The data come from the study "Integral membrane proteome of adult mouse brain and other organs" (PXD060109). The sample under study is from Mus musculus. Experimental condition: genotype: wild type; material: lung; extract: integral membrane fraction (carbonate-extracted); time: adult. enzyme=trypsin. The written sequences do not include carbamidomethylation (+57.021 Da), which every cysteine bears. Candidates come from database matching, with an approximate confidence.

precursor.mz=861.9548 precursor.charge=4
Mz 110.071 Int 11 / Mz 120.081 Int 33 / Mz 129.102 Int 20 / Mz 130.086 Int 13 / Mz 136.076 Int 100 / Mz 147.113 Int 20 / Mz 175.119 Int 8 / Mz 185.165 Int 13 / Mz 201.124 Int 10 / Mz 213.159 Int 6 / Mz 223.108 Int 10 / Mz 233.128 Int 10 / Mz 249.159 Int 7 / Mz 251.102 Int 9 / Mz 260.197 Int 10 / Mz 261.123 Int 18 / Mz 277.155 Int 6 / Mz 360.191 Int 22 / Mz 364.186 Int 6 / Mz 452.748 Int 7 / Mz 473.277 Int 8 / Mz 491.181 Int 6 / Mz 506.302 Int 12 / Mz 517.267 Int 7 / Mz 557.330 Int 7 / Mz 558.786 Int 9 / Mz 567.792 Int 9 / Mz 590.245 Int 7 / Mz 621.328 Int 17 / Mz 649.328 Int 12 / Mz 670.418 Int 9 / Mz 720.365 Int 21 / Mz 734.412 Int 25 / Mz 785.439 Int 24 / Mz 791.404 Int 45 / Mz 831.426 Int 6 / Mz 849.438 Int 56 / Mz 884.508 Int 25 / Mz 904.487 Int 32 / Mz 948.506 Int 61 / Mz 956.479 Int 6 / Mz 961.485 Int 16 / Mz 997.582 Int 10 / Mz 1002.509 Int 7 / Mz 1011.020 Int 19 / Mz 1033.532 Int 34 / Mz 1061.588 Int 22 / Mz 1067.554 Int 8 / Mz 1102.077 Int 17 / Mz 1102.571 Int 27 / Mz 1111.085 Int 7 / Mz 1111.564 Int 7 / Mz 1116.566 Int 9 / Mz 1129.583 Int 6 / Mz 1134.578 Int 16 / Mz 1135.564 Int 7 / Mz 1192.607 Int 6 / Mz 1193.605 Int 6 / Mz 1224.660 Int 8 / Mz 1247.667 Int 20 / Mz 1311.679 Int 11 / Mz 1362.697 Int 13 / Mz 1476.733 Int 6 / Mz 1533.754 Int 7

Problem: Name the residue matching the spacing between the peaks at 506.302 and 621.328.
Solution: Gap 115.026: aspartate (D), residue mass 115.027.

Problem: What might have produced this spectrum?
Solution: DRTYLAALETLDNGKPYVISYLVDLDM[+15.9949]VLK
Reliability: 99%

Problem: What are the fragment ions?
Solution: {"y1-H2O": 129.102, "y1-NH3": 130.086, "imm Y": 136.076, "y1": 147.113, "internal VI-CO": 185.165, "internal IS": 201.124, "internal VI": 213.159, "internal SY-CO": 223.108, "internal PY-CO": 233.128, "internal YL-CO": 249.159, "internal SY": 251.102, "y2": 260.197, "internal PY": 261.123, "internal YL": 277.155, "internal PYV": 360.191, "internal ISY": 364.186, "b8^2": 452.748, "internal PYVI": 473.277, "internal DLDM[+15.9949]": 491.181, "y4": 506.302, "b9^2": 517.267, "y5-CH4SO": 557.330, "b10-H2O^2": 558.786, "b10^2": 567.792, "y5": 621.328, "b5": 649.328, "y6-CH4SO": 670.418, "b6": 720.365, "y6": 734.412, "y7-CH4SO": 785.439, "b7": 791.404, "b15^2": 831.426, "y7": 849.438, "y8-CH4SO": 884.508, "b8": 904.487, "y8": 948.506, "b17^2": 961.485, "b18-NH3^2": 1002.509, "b18^2": 1011.020, "b9": 1033.532, "y9": 1061.588, "b19^2": 1067.554, "b20-H2O^2": 1102.077, "b20-NH3^2": 1102.571, "b20^2": 1111.085, "b10-H2O": 1116.566, "b10": 1134.578, "b21^2": 1192.607, "y10": 1224.660, "b11": 1247.667, "y11": 1311.679, "b12": 1362.697, "b13": 1476.733, "b14": 1533.754}